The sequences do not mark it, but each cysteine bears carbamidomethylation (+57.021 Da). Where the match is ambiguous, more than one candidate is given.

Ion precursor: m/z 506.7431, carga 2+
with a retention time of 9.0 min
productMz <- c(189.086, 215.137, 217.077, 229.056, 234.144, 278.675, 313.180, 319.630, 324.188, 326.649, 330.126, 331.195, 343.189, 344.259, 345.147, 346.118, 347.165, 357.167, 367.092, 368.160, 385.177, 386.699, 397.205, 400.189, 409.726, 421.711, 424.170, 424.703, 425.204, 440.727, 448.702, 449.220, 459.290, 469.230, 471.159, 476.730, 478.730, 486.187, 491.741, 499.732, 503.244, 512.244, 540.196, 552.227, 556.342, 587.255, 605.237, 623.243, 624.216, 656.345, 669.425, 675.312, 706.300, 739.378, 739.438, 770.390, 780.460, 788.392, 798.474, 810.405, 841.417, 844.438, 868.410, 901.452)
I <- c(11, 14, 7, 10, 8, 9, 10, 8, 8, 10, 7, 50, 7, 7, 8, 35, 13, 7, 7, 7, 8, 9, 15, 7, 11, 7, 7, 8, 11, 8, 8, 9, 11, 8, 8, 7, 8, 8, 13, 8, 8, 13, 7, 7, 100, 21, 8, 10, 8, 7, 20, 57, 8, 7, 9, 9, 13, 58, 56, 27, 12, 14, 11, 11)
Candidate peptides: {"SHIYSSYR": 0.55, "anything else": 0.45}
Observed mass: 1011.472 Da
Marked peaks: 512.244 -> y4, 788.392 -> y6 +IY, 675.312 -> b6, 770.390 -> y6-H2O

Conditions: Sample origin: Homo sapiens. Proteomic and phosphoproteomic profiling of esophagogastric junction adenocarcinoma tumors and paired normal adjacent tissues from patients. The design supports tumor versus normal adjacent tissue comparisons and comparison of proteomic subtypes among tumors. Tissue ground under liquid nitrogen, lysed, TCA precipitated, trypsin digested; phosphopeptides enriched by IMAC; nanoElute reversed-phase gradient, timsTOF Pro in PASEF mode. Sample conditions: material: esophagogastric junction tissue. Proteolytic enzyme: trypsin.